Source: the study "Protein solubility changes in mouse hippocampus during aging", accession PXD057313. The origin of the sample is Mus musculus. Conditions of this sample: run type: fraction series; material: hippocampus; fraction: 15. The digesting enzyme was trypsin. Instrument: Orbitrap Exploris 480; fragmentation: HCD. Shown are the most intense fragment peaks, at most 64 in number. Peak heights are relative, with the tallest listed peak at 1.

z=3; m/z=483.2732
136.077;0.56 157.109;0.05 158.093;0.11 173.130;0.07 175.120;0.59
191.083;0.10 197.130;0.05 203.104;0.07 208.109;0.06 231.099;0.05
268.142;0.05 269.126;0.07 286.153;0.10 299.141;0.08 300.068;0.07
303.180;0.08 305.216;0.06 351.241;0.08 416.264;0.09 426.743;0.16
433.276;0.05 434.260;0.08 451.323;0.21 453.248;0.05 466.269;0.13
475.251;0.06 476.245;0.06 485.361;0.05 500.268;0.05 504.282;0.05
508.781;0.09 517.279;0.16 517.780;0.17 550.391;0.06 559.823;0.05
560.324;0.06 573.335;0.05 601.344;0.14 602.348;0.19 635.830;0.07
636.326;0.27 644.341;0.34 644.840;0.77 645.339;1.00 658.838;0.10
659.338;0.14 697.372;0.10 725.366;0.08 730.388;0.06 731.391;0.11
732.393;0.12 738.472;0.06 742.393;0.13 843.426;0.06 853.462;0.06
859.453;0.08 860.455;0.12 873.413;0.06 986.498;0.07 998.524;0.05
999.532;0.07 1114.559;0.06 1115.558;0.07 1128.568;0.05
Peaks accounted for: 175.120 is y1, 303.180 is y2, 416.264 is y3, 601.344 is y5, 730.388 is y6, 434.260 is b1, 157.109 is y1-H2O, 158.093 is y1-NH3, 286.153 is y2-NH3, 573.335 is b2-NH3, 305.216 is tag ion
Ranking:
1. (tmtpro)-ERQEGQLQR (firm, 99%)
Mods: a TMTpro tag on the N-terminus
Explained intensity: 17%
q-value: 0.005
Taxon: Mus musculus
Measured neutral mass: 1446.798 Da